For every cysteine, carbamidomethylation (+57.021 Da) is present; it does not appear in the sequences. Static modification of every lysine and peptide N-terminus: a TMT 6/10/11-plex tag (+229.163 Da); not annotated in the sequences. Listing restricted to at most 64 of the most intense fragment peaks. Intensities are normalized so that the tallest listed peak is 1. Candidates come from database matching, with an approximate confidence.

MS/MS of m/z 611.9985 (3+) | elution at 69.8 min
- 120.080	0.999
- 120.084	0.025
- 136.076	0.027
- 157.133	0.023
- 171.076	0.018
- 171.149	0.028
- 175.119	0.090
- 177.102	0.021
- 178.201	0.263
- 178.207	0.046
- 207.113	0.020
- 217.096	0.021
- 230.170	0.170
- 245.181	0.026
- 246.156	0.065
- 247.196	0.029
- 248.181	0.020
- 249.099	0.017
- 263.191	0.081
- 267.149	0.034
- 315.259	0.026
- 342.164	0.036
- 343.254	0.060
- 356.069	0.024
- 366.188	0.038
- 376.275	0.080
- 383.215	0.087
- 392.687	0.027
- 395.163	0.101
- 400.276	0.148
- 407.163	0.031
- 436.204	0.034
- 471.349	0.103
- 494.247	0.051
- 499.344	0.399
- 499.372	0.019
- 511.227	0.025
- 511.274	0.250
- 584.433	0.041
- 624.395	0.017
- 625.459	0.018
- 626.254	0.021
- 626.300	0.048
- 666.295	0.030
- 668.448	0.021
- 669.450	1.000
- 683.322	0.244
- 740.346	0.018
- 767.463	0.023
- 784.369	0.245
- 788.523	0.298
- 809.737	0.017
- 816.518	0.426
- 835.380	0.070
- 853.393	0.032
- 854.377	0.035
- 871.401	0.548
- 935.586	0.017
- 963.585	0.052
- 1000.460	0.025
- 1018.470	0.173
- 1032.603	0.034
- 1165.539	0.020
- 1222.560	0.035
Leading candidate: LGVLGFFSTGDQHAR
Match confidence: very strong
Lower-ranked matches: none found
Elemental formula: C80[13C]4H129N22[15N]O23; Mass error: +0.0 ppm; Bond coverage: 14 of 14; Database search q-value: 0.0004; Residues whose order the peaks leave open: none
Fragment matches:
y1+ 175.119
y2+ 246.156
y3+ 383.215
y4+ 511.274
y5+ 626.300
y6+ 683.322
y6++ 342.164
y7+ 784.369
y7++ 392.687
y8+ 871.401
y8++ 436.204
y9+ 1018.470
y10+ 1165.539
y11+ 1222.560
b1+ 343.254
b2+ 400.276
b3+ 499.344
b5+ 669.450
b6+ 816.518
b7+ 963.585
y3-NH3+ 366.188
y4-NH3+ 494.247
y6-NH3+ 666.295
y8-H2O+ 853.393
y8-NH3+ 854.377
y9-H2O+ 1000.460
b8-H2O+ 1032.603
a1+ 315.259
a3+ 471.349
a6+ 788.523
a7+ 935.586
imm(F) 120.080
tag ion 230.170

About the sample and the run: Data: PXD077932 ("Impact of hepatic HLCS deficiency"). The sample derives from Mus musculus. The sample: run type: fraction series; material: liver; genotype: Hlcs floxed; time: 24 h fasted; tmt mix: eGFP-injected control and iCre-injected Hlcs liver knockout; fraction: 23. Proteins were proteolysed with trypsin. These are HCD spectra acquired on Orbitrap Fusion Lumos.